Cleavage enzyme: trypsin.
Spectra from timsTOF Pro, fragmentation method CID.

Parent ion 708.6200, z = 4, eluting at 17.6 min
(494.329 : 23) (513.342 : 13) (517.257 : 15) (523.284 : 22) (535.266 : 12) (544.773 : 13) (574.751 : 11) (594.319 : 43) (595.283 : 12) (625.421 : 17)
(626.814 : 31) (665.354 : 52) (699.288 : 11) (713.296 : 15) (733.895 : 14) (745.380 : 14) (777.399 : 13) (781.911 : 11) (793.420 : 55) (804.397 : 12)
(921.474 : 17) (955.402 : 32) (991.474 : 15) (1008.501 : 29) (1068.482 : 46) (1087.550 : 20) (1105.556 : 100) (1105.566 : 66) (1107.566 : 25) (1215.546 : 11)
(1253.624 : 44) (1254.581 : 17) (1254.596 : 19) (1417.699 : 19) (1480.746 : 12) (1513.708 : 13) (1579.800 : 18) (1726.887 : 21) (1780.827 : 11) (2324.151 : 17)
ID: VLLSVLGNHQGAGFANFPSQQAASAFAK selected as M+1 - 60%; else VLLSVLGNHQGAGFAN[+0.9840]FPSQQAASAFAK - 10%; else VLLSVLGN[+0.9840]HQGAGFANFPSQQAASAFAK - 10%; else VLLSVLGNHQ[+0.9840]GAGFANFPSQQAASAFAK - 5%
Observed mass: 2830.451 Da (M+1 peak)
Explained peaks for the leading candidate:
(494.329 : 23) [b5-H2O] (513.342 : 13) [n/a] (517.257 : 15) [n/a] (523.284 : 22) [y5] (535.266 : 12) [n/a] (544.773 : 13) [y11-NH3^2] (574.751 : 11) [n/a] (594.319 : 43) [y6] (595.283 : 12) [n/a] (625.421 : 17) [b6]
(626.814 : 31) [y12^2] (665.354 : 52) [y7] (699.288 : 11) [n/a] (713.296 : 15) [n/a] (733.895 : 14) [n/a] (745.380 : 14) [n/a] (777.399 : 13) [n/a] (781.911 : 11) [n/a] (793.420 : 55) [y8] (804.397 : 12) [n/a]
(921.474 : 17) [y9] (955.402 : 32) [n/a] (991.474 : 15) [y10-NH3] (1008.501 : 29) [y10] (1068.482 : 46) [n/a] (1087.550 : 20) [y11-H2O] (1105.556 : 100) [n/a] (1105.566 : 66) [y11] (1107.566 : 25) [n/a] (1215.546 : 11) [n/a]
(1253.624 : 44) [n/a] (1254.581 : 17) [n/a] (1254.596 : 19) [n/a] (1417.699 : 19) [n/a] (1480.746 : 12) [n/a] (1513.708 : 13) [n/a] (1579.800 : 18) [n/a] (1726.887 : 21) [n/a] (1780.827 : 11) [n/a] (2324.151 : 17) [n/a]